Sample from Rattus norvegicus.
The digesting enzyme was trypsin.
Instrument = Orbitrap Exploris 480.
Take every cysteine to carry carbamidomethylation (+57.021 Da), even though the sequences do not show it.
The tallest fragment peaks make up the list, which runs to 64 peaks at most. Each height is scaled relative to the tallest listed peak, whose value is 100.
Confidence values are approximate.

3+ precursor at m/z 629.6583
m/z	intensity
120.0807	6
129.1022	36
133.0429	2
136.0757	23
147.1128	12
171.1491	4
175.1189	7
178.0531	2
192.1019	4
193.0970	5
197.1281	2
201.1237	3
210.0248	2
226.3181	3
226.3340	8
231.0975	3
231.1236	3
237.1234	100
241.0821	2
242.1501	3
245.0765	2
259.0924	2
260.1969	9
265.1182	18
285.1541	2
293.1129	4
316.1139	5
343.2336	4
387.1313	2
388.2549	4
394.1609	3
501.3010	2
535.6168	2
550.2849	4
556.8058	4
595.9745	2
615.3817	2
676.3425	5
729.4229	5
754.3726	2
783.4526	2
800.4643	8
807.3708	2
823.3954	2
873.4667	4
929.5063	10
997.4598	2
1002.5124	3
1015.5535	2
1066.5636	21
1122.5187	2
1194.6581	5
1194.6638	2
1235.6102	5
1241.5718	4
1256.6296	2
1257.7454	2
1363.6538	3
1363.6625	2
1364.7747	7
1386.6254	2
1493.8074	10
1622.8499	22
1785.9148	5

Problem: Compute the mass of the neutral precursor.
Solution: From (m/z − 1.00728) × 3 we get 1885.953 Da.

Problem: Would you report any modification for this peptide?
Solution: Negative.

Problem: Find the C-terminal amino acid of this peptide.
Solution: That is lysine (K).

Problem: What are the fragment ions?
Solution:
147.1128 → y1 +K
260.1969 → y2 +L
388.2549 → y3 +Q
615.3817 → y5 +NL
729.4229 → y6 +N
800.4643 → y7 +A
929.5063 → y8 +E
1066.5636 → y9 +H
1194.6581 → y10 +K
1364.7747 → y12 +GL
1493.8074 → y13 +E
1622.8499 → y14 +E
1785.9148 → y15 +Y
595.9745 → y15^3
265.1182 → b2 +TY
394.1609 → b3 +E
1386.6254 → b12
129.1022 → y1-H2O
237.1234 → a2
231.0975 → EE-CO internal
241.0821 → EE-H2O internal
242.1501 → LQ internal
259.0924 → EE internal
293.1129 → YE internal
316.1139 → EEG internal
136.0757 → immonium Y

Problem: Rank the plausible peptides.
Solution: TYEEGLKHEANNLQLK [0.99]